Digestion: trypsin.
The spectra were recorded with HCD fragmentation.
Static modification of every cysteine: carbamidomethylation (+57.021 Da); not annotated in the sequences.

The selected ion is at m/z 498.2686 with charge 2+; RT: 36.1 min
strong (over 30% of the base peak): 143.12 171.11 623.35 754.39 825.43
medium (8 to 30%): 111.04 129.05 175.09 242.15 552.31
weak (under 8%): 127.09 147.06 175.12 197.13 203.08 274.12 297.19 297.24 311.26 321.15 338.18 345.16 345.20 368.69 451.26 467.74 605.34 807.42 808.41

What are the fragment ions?
m/z 175.12: y1 +R
m/z 338.18: y2 +Y
m/z 451.26: y3 +L
m/z 552.31: y4 +T
m/z 623.35: y5 +A
m/z 754.39: y6 +M
m/z 825.43: y7 +A
m/z 171.11: b2 +AV
m/z 242.15: b3 +A
m/z 321.15: y2-NH3
m/z 605.34: y5-H2O
m/z 368.69: y6-H2O(2+)
m/z 807.42: y7-H2O
m/z 808.41: y7-NH3
m/z 143.12: a2
m/z 175.09: int(AM-CO)
m/z 203.08: int(AM)
m/z 274.12: int(AMA)

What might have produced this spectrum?
AVAMATLYR
ID confidence: 99%

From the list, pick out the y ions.
y1, y2, y3, y4, y5, y6 and y7.